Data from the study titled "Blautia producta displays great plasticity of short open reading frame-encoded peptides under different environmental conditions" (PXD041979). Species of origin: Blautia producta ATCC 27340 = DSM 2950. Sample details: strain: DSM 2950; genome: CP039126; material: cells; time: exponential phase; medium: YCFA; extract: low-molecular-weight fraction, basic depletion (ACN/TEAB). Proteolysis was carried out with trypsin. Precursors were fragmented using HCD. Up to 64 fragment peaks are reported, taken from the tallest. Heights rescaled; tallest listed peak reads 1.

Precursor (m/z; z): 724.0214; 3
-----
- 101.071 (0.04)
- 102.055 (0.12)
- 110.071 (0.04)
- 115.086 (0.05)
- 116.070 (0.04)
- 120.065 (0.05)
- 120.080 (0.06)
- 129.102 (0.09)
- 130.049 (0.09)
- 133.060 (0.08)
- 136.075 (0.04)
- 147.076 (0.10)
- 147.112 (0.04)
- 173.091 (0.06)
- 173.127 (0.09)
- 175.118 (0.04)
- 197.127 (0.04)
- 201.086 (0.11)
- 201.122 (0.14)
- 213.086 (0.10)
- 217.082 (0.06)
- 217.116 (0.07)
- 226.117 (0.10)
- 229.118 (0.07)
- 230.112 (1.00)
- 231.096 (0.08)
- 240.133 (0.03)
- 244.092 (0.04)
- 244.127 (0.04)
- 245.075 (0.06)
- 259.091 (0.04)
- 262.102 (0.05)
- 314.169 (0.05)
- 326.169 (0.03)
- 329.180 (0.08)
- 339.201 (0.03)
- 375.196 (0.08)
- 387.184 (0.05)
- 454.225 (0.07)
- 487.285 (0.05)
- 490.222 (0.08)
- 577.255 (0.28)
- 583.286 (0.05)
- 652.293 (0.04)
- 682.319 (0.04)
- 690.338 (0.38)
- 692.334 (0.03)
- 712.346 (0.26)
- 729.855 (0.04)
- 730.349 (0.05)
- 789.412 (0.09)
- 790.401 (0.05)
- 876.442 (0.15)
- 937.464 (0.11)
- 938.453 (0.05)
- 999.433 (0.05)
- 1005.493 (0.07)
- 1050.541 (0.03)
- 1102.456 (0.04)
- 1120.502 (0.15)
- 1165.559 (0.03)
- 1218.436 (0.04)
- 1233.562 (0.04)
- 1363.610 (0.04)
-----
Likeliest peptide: KEEPVEPQLDESVLSDAER - 99%
Modified residues: none; Molecular formula: C91H148N24O37; Monoisotopic mass: 2169.0437 Da; Error: -0.6 ppm; Matched intensity: 38%; Backbone bonds with an ion: 12 of 18; Protein match: Toxic anion resistance protein (GXM18_20860, A0ABX6JC48); Species: Blautia producta; Observed mass: 2169.042 Da
Identified fragments:
-----
- 101.071 (0.04) "imm(Q)"
- 102.055 (0.12) "imm(E)"
- 110.071 (0.04) "none"
- 115.086 (0.05) "none"
- 116.070 (0.04) "none"
- 120.065 (0.05) "none"
- 120.080 (0.06) "none"
- 129.102 (0.09) "none"
- 130.049 (0.09) "none"
- 133.060 (0.08) "none"
- 136.075 (0.04) "none"
- 147.076 (0.10) "none"
- 147.112 (0.04) "none"
- 173.091 (0.06) "none"
- 173.127 (0.09) "none"
- 175.118 (0.04) "y(1)+"
- 197.127 (0.04) "none"
- 201.086 (0.11) "none"
- 201.122 (0.14) "none"
- 213.086 (0.10) "none"
- 217.082 (0.06) "none"
- 217.116 (0.07) "none"
- 226.117 (0.10) "none"
- 229.118 (0.07) "none"
- 230.112 (1.00) "none"
- 231.096 (0.08) "none"
- 240.133 (0.03) "b(2)-H2O+"
- 244.092 (0.04) "none"
- 244.127 (0.04) "none"
- 245.075 (0.06) "none"
- 259.091 (0.04) "none"
- 262.102 (0.05) "none"
- 314.169 (0.05) "none"
- 326.169 (0.03) "int EPV"
- 329.180 (0.08) "none"
- 339.201 (0.03) "int PQL"
- 375.196 (0.08) "y(3)+"
- 387.184 (0.05) "b(3)+"
- 454.225 (0.07) "int VEPQ"
- 487.285 (0.05) "none"
- 490.222 (0.08) "y(4)+"
- 577.255 (0.28) "y(5)+"
- 583.286 (0.05) "b(10)++"
- 652.293 (0.04) "none"
- 682.319 (0.04) "b(12)-H2O++"
- 690.338 (0.38) "y(6)+"
- 692.334 (0.03) "none"
- 712.346 (0.26) "b(6)+"
- 729.855 (0.04) "y(13)++"
- 730.349 (0.05) "none"
- 789.412 (0.09) "y(7)+"
- 790.401 (0.05) "none"
- 876.442 (0.15) "y(8)+"
- 937.464 (0.11) "b(8)+"
- 938.453 (0.05) "none"
- 999.433 (0.05) "none"
- 1005.493 (0.07) "none"
- 1050.541 (0.03) "b(9)+"
- 1102.456 (0.04) "none"
- 1120.502 (0.15) "y(10)+"
- 1165.559 (0.03) "b(10)+"
- 1218.436 (0.04) "none"
- 1233.562 (0.04) "none"
- 1363.610 (0.04) "none"
-----